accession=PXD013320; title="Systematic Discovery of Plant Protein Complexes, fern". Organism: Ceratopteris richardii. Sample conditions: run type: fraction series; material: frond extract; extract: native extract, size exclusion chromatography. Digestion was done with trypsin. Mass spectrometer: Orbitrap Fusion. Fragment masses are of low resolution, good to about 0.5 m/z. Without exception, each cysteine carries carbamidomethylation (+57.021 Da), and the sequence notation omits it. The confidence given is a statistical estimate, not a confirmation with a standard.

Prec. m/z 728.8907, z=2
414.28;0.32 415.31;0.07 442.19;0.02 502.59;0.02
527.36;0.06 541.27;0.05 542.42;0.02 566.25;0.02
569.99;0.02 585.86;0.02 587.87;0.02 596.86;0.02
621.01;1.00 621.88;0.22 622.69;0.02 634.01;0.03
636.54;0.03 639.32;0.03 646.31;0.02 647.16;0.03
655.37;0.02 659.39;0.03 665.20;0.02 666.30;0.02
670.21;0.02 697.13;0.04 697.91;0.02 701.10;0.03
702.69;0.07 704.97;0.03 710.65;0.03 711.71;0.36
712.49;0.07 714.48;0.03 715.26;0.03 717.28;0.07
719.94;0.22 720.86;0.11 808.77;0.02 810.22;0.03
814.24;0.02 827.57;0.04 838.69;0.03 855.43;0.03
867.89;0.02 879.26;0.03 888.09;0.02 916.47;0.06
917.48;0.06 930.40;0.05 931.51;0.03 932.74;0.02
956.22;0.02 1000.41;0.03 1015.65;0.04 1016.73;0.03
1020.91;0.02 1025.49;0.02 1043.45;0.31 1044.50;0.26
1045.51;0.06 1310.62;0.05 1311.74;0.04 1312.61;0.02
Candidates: {"TDPQVEM[Oxidation]IIPAVK": "99%"}
Error: +1.7 ppm
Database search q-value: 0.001
From protein: NAD-dependent epimerase/dehydratase domain-containing protein (KP509_32G073400, A0A8T2QW73)
Observed mass: 1455.767 Da
Assigned peaks:
ion	m/z
y4	414.28
y5	527.36
y8	916.47
y9	1015.65
y11++	621.01
b4	442.19
b5	541.27
b6	670.21
b8	930.40
b9	1043.45
b12	1310.62
b9-H2O	1025.49
parent-H2O++	719.94
y4 iso1	415.31
b5 iso1	542.42
b8 iso1	931.51
b9 iso1	1044.50
b12 iso1	1311.74